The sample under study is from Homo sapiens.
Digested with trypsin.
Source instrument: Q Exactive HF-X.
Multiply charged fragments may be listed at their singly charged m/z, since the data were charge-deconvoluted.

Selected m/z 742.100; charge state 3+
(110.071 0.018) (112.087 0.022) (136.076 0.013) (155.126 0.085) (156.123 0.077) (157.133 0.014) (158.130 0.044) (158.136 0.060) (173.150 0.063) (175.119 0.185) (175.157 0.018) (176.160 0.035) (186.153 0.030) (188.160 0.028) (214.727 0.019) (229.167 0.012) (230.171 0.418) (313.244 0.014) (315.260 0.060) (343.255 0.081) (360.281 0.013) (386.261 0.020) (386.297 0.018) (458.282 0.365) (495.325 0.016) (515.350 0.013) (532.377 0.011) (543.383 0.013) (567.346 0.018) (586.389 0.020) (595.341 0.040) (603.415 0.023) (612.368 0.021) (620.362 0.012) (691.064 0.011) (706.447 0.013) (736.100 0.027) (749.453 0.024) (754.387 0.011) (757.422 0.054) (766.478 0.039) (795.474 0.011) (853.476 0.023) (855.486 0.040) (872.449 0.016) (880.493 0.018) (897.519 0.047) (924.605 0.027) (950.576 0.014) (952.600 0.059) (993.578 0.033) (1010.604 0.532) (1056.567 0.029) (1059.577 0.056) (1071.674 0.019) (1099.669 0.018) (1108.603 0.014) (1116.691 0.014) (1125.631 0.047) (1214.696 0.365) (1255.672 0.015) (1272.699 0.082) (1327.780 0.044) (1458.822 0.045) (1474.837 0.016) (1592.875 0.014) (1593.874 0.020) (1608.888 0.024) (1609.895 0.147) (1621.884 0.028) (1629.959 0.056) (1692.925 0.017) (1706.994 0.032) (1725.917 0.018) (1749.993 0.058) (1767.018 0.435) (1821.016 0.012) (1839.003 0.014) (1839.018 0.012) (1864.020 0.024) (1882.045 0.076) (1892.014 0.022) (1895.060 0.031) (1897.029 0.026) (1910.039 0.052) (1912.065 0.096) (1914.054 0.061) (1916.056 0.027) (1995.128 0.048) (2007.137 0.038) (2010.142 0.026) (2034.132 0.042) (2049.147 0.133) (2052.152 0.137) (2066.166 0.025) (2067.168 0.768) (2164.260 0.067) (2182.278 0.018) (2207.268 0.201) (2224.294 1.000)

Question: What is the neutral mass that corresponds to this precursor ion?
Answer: 2223.278 Da, where the mass equals 3 times (m/z − 1.00728).

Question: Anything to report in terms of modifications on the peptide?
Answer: Yes (a TMT 6/10/11-plex tag on the N-terminus, a TMT 6/10/11-plex tag on K4 and a TMT 6/10/11-plex tag on K11).

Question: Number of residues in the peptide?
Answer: Residues: 12.

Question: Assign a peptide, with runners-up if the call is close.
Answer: [TMT6plex]-LDHK[TMT6plex]FDLMYAK[TMT6plex]R
Assignment confidence: 99%
Alternatives: n/a

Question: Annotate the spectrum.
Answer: 175.119 y1, 532.377 y2, 603.415 y3, 766.478 y4, 897.519 y5, 1010.604 y6, 1125.631 y7, 1272.699 y8, 1629.959 y9, 1767.018 y10, 1882.045 y11, 343.255 b1, 458.282 b2, 595.341 b3, 952.600 b4, 1099.669 b5, 1214.696 b6, 1327.780 b7, 1458.822 b8, 1621.884 b9, 1692.925 b10, 515.350 y2-NH3, 586.389 y3-NH3, 749.453 y4-NH3, 880.493 y5-NH3, 993.578 y6-NH3, 1108.603 y7-NH3, 1255.672 y8-NH3, 1749.993 y10-NH3, 1864.020 y11-H2O, 315.260 a1, 567.346 a3, 924.605 a4, 1071.674 a5, 736.100 p-H2O³⁺, 2224.294 p, 620.362 int. K[TMT6plex]FD, 757.422 int. DHK[TMT6plex]F, 110.071 imm(H), 112.087 imm(R-NH3), 136.076 imm(Y), 230.171 whole tag

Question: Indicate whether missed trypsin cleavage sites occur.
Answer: Yes: after K4 and K11 (2 in all).

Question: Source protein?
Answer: Tubulin alpha chain-like 3 (TUBAL3, A6NHL2), residues 398 to 409; number of other genes with the same peptide: 6.

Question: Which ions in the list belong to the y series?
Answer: y1, y2, y3, y4, y5, y6, y7, y8, y9, y10 and y11.

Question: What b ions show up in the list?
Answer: b1, b2, b3, b4, b5, b6, b7, b8, b9 and b10.